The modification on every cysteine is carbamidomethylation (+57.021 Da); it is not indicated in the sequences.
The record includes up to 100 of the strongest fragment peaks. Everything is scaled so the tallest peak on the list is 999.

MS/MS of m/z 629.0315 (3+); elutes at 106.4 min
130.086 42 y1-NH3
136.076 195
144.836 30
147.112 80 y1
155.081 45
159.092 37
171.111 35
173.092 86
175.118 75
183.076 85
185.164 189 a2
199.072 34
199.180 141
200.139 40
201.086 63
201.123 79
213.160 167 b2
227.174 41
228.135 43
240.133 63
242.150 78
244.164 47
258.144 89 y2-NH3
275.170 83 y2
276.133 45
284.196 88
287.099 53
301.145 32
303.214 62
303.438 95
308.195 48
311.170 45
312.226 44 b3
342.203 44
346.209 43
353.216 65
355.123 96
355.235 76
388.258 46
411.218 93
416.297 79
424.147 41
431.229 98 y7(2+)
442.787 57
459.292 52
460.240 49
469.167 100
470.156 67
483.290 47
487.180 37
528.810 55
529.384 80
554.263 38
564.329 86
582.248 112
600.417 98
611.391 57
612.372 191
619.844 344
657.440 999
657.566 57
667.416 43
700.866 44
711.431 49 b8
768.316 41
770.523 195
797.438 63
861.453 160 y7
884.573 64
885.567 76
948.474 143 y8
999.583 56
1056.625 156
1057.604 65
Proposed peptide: VLVVATGALLSPTM(ox)IQQK
Confidence in the match: 90%
PTMs: oxidation on M14 | Intensity explained: 17% | Cleavages seen: 7 of 17 | Precursor neutral mass: 1884.073 Da | Order not shown by the fragments: V1-L2, V4-A8, P12-Q16

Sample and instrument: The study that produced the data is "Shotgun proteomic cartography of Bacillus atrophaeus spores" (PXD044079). Biological source: Bacillus atrophaeus ATCC 9372. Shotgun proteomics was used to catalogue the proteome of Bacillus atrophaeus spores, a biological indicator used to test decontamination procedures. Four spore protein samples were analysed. Conditions of this sample: strain: ATCC 9372; material: spores; extract: SDS-PAGE single band, trypsin digest. The digest was prepared with trypsin. Spectra were acquired on Q Exactive HF.